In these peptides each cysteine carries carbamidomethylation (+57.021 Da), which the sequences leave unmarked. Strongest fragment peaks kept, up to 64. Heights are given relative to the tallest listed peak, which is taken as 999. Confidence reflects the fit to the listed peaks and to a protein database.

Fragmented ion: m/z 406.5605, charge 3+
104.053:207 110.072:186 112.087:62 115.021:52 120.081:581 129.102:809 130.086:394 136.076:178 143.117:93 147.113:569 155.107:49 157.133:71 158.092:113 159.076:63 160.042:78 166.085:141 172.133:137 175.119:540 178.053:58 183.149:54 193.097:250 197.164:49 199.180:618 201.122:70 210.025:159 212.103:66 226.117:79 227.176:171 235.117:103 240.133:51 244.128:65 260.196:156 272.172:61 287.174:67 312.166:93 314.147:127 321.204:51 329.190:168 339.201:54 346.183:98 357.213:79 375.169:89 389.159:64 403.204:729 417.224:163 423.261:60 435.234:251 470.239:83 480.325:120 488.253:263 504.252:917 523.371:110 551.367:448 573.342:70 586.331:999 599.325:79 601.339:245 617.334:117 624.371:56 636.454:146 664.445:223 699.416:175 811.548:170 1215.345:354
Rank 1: MDKLIITGGNR
Estimated probability: 99%
Close rivals: nothing close
PTMs: none
Chemical formula: C51H92N16O16S
Monoisotopic mass: 1216.6598 Da
Mass error: -0.1 ppm
Bond coverage: 7 of 10
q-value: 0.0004
Precursor neutral mass: 1216.660 Da
Residues whose order the peaks leave open: M1-K3, G9-N10
Identified fragments: 104.053: imm. M; 112.087: imm. R-NH3; 158.092: y1-NH3; 175.119: y1; 346.183: y3; 357.213: internal DKL; 375.169: b3; 403.204: y4; 470.239: b4-H2O; 488.253: b4; 504.252: y5; 573.342: a5; 599.325: y6-H2O; 601.339: b5; 617.334: y6

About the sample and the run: Proteolysis was carried out with trypsin. Note that the instrument was Orbitrap Fusion. Peaks come from MaxQuant's processed lists, in which most multiply charged fragments are given as 1+.